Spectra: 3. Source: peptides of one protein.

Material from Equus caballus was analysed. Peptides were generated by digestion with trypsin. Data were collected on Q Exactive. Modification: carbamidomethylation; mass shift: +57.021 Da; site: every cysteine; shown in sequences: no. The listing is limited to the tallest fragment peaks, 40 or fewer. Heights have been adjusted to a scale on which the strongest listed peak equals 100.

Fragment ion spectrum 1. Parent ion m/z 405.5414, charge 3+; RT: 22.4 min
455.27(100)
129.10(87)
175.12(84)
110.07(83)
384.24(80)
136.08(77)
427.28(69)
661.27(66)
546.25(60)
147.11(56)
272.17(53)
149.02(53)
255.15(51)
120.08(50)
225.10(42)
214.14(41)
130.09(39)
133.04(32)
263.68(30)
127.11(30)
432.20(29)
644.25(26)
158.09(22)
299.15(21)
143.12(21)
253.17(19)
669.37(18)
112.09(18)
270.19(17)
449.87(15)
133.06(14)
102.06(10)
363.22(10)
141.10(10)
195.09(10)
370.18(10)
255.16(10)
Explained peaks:
y1	175.12
y2	272.17
y3	432.20
y4	546.25
y5	661.27
b2	270.19
b3	384.24
b4	455.27
b6	669.37
y1-NH3	158.09
y2-NH3	255.15
y5-NH3	644.25
b2-NH3	253.17
a4	427.28
imm. R-NH3	112.09
imm. C(cam)	133.04
Plausible peptides:
  IRNAVDNCPR (very high)

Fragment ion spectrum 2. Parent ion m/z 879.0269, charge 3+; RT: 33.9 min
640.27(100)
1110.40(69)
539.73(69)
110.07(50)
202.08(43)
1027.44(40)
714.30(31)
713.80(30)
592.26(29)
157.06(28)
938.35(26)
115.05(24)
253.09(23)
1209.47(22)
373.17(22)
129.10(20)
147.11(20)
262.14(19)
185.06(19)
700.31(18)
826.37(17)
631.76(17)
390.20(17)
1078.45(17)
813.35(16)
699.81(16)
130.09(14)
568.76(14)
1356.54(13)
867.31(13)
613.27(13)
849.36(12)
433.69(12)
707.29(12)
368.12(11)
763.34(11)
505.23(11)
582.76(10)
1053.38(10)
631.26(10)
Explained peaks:
y1	147.11
y2	262.14
y3	390.20
y4	505.23
y5	592.26
y6	707.29
y7	867.31
y8	938.35
y9	1053.38
y10	1110.40
y11	1209.47
y12	1356.54
b2	202.08
b7	813.35
b9	1027.44
b10 2+	582.76
b11 2+	640.27
b12 2+	713.80
b13 2+	763.34
b15 2+	849.36
y1-H2O	129.10
y1-NH3	130.09
y3-NH3	373.17
b2-NH3	185.06
b11-H2O 2+	631.26
b11-NH3 2+	631.76
int. DH	253.09
int. DHD	368.12
imm. H	110.07
b12 2+ iso1	714.30
Plausible peptides:
  SNPDQRDVDHDFVGDACDSDQDK (very high)

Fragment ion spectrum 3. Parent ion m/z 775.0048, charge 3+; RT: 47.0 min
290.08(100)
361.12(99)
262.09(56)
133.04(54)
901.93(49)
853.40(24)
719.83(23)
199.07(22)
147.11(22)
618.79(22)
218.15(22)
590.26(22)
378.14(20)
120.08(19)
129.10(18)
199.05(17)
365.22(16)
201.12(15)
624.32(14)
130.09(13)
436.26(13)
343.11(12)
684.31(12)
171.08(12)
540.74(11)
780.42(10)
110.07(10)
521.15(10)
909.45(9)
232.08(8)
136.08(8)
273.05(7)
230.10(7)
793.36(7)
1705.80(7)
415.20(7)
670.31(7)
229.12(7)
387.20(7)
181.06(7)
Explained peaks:
y1	147.11
y2	218.15
y3	365.22
y4	436.26
y6	624.32
y8	780.42
y9	909.45
y17	1705.80
y17 2+	853.40
y18 2+	901.93
b2	290.08
b3	361.12
b4	521.15
y1-H2O	129.10
y1-NH3	130.09
y2-NH3	201.12
b3-H2O	343.11
a1	133.04
a2	262.09
int. AC	232.08
int. PPGY	415.20
imm. H	110.07
imm. F	120.08
imm. Y	136.08
Plausible peptides:
  CEACPPGYSGPTHEGVGMAFAK (very high)

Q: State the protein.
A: Cartilage oligomeric matrix protein (COMP, F6U3D3).

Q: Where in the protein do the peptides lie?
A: CEACPPGYSGPTHEGVGMAFAK (155-176), IRNAVDNCPR (384-393), SNPDQRDVDHDFVGDACDSDQDK (418-440).

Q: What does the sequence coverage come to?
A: Covered: 55 of 761 residues = 7%.